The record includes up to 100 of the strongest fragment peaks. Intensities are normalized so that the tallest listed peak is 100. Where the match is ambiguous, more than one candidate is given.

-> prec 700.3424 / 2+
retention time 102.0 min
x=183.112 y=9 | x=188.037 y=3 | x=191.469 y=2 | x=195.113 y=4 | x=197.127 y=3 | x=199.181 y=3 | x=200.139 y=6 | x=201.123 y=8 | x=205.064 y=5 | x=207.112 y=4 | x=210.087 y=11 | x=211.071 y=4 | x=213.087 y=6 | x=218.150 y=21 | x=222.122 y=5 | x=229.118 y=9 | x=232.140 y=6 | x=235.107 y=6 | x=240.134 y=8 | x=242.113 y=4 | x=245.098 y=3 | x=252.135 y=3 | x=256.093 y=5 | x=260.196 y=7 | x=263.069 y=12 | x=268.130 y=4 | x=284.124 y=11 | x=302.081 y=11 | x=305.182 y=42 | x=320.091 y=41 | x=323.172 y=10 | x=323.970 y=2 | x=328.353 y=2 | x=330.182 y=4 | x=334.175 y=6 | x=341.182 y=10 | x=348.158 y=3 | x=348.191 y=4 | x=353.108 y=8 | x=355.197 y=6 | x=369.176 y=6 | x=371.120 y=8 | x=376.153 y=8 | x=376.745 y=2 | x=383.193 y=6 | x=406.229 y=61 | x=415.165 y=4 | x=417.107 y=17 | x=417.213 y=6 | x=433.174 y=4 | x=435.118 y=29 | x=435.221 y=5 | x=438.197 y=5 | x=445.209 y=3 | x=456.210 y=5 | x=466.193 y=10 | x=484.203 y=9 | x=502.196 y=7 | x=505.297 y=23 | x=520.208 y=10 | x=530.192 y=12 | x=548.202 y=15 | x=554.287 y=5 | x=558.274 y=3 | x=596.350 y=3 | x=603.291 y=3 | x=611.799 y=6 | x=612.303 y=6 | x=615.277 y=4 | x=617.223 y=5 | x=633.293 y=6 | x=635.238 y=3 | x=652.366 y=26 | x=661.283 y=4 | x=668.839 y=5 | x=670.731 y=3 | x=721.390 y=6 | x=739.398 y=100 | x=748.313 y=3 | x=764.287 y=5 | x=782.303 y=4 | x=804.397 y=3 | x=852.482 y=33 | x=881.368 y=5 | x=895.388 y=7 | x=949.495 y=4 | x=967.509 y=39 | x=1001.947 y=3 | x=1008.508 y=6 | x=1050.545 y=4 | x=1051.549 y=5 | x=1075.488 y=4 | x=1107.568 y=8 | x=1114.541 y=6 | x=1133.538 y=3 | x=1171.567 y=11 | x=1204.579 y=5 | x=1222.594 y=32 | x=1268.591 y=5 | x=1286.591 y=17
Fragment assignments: 739.398: y7, 406.229: y4, 305.182: y3, 320.091: internal-N[Deamidated]GM[Oxidation], 967.509: y9, 852.482: y8, 1222.594: y12-CH4SO, 435.118: internal-N[Deamidated]GM[Oxidation]D, 652.366: y6, 505.297: y5, 218.150: y2, 1286.591: y12, 548.202: b5, 530.192: b5-H2O, 263.069: internal-M[Oxidation]D, 1171.567: y11, 520.208: a5, 484.203: b5-CH4SO, 229.118: b2, 1107.568: y11-CH4SO, 376.153: internal-M[Oxidation]DI, 201.123: a2, 895.388: b8, 200.139: y2-H2O, 235.107: internal-SF, 334.175: internal-SFV, 369.176: b4-CH4SO, 633.293: a6, 721.390: y7-H2O, 1114.541: y10, 1051.549: y10-CH4SO isotope, 205.064: internal-GM[Oxidation], 1268.591: y12-H2O, 435.221: internal-SFVT, 1050.545: y10-CH4SO, 433.174: b4, 330.182: internal-ISF-H2O, 348.191: internal-ISF, 949.495: y9-H2O, 207.112: internal-SF-CO, 661.283: b6, 268.130: b3-H2O, 415.165: b4-H2O, 748.313: b7
Possible identities:
1. IN[Deamidated]GM[Oxidation]DISFVTSAK: secure
Mods: deamidation on N2 and oxidation on M4
Formula: C60H98N14O22S
Bond coverage: 11 of 12
Source protein: Large ribosomal subunit protein uL5 (rplE, Q8KAI4)
Species: Chlorobaculum tepidum
Neutral mass: 1398.670 Da

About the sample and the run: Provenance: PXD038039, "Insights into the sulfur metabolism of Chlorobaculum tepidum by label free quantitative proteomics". Sample species: Chlorobaculum tepidum TLS. Sample details: material: whole cell lysate; time: 20 hours post incubation. Protease: trypsin. Precursor fragmentation: HCD.